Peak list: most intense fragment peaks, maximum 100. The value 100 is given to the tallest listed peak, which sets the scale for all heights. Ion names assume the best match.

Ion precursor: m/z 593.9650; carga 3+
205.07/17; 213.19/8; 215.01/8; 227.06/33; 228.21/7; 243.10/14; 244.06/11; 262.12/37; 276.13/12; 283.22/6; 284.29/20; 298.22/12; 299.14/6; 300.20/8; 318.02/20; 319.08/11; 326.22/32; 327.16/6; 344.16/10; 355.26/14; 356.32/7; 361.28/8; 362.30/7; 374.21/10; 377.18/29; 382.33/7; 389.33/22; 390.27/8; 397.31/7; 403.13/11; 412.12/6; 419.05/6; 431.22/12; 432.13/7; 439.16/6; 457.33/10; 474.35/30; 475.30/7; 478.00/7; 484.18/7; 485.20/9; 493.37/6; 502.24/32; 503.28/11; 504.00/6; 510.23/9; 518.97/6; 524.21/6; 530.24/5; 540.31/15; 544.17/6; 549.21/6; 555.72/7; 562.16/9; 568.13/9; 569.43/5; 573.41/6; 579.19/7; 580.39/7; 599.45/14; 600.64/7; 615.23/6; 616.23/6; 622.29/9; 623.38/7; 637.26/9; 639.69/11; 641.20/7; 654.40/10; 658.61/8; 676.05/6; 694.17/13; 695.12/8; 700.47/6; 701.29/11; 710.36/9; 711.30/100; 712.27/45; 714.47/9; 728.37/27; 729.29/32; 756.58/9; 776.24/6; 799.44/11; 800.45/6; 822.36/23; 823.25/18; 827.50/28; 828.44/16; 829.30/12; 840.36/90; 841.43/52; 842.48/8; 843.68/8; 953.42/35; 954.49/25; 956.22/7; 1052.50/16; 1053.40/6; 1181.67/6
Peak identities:
- y6, 711.30
- y7, 840.36
- y7 13C, 841.43
- y6 13C, 712.27
- y2, 262.12
- y8, 953.42
- b5, 502.24
- a5, 474.35
- y3, 377.18
- b8, 827.50
- b7, 728.37
- y8 13C, 954.49
- y7-18, 822.36
- b2, 205.07
- y9, 1052.50
- b8 13C, 828.44
- y4, 540.31
- b6, 599.45
- b4, 431.22
- y11^2, 639.69
- b5 13C, 503.28
- y5, 654.40
- b7-18, 710.36
- y5-17, 637.26
- b6 13C, 600.64
- y9 13C, 1053.40
- y10, 1181.67
Peptide call: FGLLAPEVLEGNYDDK (99%)
Modified residues: none
Formula: C81H122N18O27
Calculated mass: 1778.8727 Da
Mass error: +0.3 ppm
Explained intensity: 50%
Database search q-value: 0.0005
Observed mass: 1778.873 Da
Residues whose order the peaks leave open: F1-G2, D15-K16

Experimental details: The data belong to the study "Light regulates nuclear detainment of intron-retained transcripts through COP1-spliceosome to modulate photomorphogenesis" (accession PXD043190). Biological source: Arabidopsis thaliana. Sample conditions: genotype: DCS6 overexpression (YFP tag); treatment: immunoprecipitation bait DCS6 (YFP tag). Digested with trypsin. Tandem mass spectra were obtained on Orbitrap Fusion by means of HCD fragmentation. Fragment tolerance: 0.5 m/z.